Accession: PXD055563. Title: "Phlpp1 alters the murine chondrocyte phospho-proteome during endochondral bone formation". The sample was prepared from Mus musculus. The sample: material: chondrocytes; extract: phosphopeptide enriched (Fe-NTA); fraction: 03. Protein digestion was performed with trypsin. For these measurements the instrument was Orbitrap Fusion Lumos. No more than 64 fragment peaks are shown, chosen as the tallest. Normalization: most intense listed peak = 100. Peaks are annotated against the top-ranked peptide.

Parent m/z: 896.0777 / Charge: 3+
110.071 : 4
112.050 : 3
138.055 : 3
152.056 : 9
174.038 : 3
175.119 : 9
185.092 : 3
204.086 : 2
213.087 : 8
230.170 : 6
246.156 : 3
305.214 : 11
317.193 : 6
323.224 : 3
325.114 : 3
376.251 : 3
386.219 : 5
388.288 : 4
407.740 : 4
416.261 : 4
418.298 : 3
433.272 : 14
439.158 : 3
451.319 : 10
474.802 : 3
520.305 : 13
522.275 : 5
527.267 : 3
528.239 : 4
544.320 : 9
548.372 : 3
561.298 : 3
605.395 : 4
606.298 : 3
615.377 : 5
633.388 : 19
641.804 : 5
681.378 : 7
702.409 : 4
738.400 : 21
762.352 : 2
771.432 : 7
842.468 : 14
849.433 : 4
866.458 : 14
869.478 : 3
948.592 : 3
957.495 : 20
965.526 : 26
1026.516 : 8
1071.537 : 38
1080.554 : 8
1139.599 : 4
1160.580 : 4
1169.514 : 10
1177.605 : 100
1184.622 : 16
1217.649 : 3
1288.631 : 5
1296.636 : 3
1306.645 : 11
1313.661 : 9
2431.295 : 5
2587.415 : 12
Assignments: y11 1177.605, y9 965.526, y7 738.400, b3 633.388, y8 866.458, b1 433.272, b2 520.305, y12 1306.645, cleaved tag 305.214, b8-H3PO4 1169.514, y1 175.119, y5 544.320, int PD 213.087, y10 1080.554, y6 681.378, y3 317.193, b3-H2O 615.377, y12-H2O 1288.631, a3 605.395, y11-NH3 1160.580, b4-H3PO4 702.409, imm H 110.071, y4 416.261, y8-NH3 849.433, y2 246.156, int PD-CO 185.092
Top candidate: [+304.2071]-QSLS[+79.9663]S[+79.9663]ADNLEPDVQGHQVAAR, very strong
Formula: C99[13C]7H175N31[15N]2O44P2 | Explained intensity: 58% | Bonds covered: 15 of 20 | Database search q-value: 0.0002 | Source protein: Brefeldin A-inhibited guanine nucleotide-exchange protein 2 (Arfgef2, A2A5R2) | Protein positions: 352-372 | Species: Mus musculus | Observed mass: 2685.211 Da | Order not fixed by the main ion series: S4-L9